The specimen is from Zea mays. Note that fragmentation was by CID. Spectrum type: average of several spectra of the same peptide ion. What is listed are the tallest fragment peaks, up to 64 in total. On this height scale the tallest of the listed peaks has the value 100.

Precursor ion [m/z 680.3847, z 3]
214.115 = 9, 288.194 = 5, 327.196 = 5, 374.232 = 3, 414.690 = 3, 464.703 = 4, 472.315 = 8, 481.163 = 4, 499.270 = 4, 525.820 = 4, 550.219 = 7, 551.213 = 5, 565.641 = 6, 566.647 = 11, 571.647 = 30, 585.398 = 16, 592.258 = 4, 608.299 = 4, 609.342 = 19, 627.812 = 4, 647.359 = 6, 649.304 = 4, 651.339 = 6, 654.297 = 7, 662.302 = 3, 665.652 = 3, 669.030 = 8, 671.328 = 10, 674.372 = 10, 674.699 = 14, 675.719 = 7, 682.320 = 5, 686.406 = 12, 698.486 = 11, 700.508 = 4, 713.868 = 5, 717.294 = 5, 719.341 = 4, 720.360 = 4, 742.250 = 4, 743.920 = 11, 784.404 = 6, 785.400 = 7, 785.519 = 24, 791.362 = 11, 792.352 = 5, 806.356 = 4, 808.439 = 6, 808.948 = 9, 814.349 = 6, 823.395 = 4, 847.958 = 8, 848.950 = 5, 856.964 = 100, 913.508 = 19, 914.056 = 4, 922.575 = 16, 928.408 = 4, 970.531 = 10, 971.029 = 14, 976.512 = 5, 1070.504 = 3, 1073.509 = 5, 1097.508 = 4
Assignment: VNLPEDHALQHSLLLALR (99%)
Modified residues: none
Formula: C91H151N27O26
Calculated mass: 2038.1324 Da
Explained intensity: 70%
Order taken from the database: H7-L9, L15-A16, L17-R18
Interpreted peaks: y_2 = 288.194, y_4 = 472.315, y_5 = 585.398, y_6 = 698.486, y_7 = 785.519, y_8 = 922.575, y_9²⁺ = 525.820, y_12²⁺ = 686.406, y_13²⁺ = 743.920, y_14²⁺ = 808.439, y_15²⁺ = 856.964, y_15³⁺ = 571.647, y_16²⁺ = 913.508, y_16³⁺ = 609.342, y_17²⁺ = 970.531, y_17³⁺ = 647.359, b_2 = 214.115, b_3 = 327.196, b_11²⁺ = 627.812, b_12²⁺ = 671.328, b_14²⁺ = 784.404, y_15-H2O²⁺ = 847.958, b_13-NH3²⁺ = 719.341, precursor-H2O³⁺ = 674.372, precursor-NH3³⁺ = 674.699, int. PEDHA = 550.219, int. PEDHA iso1 = 551.213, y_14²⁺ iso1 = 808.948, y_17²⁺ iso1 = 971.029